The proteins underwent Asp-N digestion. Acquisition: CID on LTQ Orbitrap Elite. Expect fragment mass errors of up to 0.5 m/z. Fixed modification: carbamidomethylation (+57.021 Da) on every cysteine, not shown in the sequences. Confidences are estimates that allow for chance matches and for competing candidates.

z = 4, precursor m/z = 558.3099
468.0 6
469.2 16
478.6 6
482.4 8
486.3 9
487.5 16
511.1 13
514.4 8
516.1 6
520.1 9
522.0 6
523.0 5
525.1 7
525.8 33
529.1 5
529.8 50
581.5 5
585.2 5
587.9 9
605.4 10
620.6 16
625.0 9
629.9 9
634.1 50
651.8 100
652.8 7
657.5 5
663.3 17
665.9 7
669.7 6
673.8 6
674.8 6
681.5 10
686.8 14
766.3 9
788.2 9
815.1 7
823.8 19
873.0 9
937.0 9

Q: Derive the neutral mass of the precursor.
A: 2229.210 Da, i.e. (m/z − 1.00728) × 4.

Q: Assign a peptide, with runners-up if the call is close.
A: DGAKVHRELRNAINAVQKGPG (confident, 99%)

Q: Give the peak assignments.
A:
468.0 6 none
469.2 16 none
478.6 6 none
482.4 8 none
486.3 9 y5
487.5 16 none
511.1 13 none
514.4 8 none
516.1 6 none
520.1 9 none
522.0 6 none
523.0 5 none
525.1 7 none
525.8 33 b14^3
529.1 5 none
529.8 50 none
581.5 5 none
585.2 5 y6
587.9 9 none
605.4 10 none
620.6 16 y17^3
625.0 9 none
629.9 9 b11-18^2
634.1 50 none
651.8 100 none
652.8 7 none
657.5 5 none
663.3 17 y18^3
665.9 7 none
669.7 6 none
673.8 6 none
674.8 6 none
681.5 10 none
686.8 14 y19^3 or b19^3
766.3 9 none
788.2 9 b14^2
815.1 7 none
823.8 19 b15^2
873.0 9 b16^2
937.0 9 b17^2

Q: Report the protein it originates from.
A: Mannan polymerase complex subunit mnn9 (mnn9, O36022), residues 106 to 126.

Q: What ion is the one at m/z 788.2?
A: The ion b14^2 accounts for m/z 788.2: the first 14 residues (DGAKVHRELRNAIN), charge 2+.